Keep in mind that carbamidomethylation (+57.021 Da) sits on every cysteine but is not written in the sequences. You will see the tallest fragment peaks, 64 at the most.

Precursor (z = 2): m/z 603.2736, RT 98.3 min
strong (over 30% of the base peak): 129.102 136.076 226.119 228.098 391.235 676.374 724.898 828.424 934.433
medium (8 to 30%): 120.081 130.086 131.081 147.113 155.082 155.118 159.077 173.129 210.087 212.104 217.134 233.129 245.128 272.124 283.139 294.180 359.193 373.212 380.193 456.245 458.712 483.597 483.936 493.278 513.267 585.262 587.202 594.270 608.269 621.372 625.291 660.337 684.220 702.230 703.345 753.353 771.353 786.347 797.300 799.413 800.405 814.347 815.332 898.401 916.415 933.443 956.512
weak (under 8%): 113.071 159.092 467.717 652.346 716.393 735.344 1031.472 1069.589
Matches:
1) DGVYENIPFK with an aluminium ion in place of three protons (+23.958 Da); the site is not settled	90%
From protein: Cytochrome c oxidase subunit 8, mitochondrial (COX8, P04039) | Taxon: Saccharomyces cerevisiae
Assignments: 120.081 -> immonium F; 129.102 -> y1-H2O; 130.086 -> y1-NH3; 136.076 -> immonium Y; 147.113 -> y1; 272.124 -> b3; 294.180 -> y2; 391.235 -> y3; 458.712 -> y7-H2O^2+; 467.717 -> y7^2+; 594.270 -> parent-H2O^2+; 684.220 -> b6-H2O; 702.230 -> b6; 753.353 -> y6-H2O; 771.353 -> y6; 797.300 -> b7-H2O; 916.415 -> y7-H2O; 934.433 -> y7

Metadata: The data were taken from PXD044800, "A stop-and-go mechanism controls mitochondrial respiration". Organism: Saccharomyces cerevisiae. Protease used: trypsin. Acquisition instrument: Orbitrap Exploris 480.